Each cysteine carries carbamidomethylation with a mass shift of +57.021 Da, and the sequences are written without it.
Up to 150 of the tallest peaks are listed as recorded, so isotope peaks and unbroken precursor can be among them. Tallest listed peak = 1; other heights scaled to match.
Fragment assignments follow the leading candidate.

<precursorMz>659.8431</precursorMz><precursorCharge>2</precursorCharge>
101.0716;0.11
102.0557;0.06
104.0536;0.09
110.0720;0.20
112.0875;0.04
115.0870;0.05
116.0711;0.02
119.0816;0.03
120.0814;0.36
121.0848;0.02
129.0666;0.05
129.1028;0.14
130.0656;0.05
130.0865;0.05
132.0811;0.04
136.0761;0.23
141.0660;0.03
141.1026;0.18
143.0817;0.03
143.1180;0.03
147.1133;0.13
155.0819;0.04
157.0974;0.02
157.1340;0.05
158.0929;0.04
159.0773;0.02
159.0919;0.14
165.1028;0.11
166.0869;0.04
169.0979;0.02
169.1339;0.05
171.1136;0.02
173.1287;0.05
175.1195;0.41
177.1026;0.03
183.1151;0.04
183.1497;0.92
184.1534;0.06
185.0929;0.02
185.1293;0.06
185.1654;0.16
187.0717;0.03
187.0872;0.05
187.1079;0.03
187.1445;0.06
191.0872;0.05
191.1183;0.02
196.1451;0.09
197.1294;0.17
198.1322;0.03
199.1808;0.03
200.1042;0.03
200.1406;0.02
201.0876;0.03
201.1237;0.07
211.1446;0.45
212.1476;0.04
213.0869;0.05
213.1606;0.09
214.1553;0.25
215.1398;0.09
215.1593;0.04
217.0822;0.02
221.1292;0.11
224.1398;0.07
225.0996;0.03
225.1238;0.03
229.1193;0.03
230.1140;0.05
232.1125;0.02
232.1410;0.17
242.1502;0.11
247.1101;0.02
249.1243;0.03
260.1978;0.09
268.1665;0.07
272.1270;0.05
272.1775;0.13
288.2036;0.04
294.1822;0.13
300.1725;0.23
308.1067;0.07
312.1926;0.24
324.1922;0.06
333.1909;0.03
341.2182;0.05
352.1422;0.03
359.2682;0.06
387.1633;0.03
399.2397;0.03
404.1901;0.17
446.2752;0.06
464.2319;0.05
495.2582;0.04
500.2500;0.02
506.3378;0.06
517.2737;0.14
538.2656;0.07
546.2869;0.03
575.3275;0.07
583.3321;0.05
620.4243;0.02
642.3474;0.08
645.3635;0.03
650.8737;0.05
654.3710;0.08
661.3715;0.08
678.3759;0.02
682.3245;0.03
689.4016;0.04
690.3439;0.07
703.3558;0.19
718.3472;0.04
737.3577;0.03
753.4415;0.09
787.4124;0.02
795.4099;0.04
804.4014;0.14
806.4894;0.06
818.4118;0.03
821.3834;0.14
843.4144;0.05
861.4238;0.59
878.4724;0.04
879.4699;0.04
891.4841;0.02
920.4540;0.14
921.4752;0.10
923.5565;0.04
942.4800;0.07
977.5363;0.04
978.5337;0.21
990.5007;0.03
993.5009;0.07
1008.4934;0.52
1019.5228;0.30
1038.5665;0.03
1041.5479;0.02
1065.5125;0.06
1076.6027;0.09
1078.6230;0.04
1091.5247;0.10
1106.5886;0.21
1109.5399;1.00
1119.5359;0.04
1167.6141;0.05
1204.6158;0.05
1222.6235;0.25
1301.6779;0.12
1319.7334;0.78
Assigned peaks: y1 +R at 175.1195, y2 +L at 288.2036, y4 +SA at 446.2752, y6 +DE at 690.3439, y7 +M at 821.3834, y8 +V at 920.4540, y9 +V at 1019.5228, b2 +LW at 300.1725, b3 +V at 399.2397, y1-NH3 at 158.0929, a2 at 272.1775, imm(E) at 102.0557, imm(M) at 104.0536, imm(R-NH3) at 112.0875, imm(W) at 159.0919
Sequence: LWVVMDESALR
Confidence: very likely, 90%
Other candidates: none found
Modifications: none
Molecular formula: C59H95N15O17S
Monoisotopic mass: 1317.6751 Da
Share of listed intensity explained: 13%
Bond coverage: 7 of 10
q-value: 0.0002
From protein: Helix-turn-helix domain protein (SRIMR7_23130, A0ABY3Z6C7)
Position in protein: 167-177
Observed mass: 1317.672 Da

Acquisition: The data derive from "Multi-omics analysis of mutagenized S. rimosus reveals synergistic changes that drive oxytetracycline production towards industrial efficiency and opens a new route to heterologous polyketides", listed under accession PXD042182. The sample comes from Streptomyces rimosus subsp. rimosus. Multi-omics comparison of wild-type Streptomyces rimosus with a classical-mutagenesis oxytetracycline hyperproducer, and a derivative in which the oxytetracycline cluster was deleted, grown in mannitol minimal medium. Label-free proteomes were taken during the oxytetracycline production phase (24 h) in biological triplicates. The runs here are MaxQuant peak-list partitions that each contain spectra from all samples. Experimental condition: material: cells. Peptides were generated by digestion with trypsin. What were the spectra measured on? Q Exactive HF. Where isotope peaks gave a fragment's charge, it was converted to its singly charged m/z.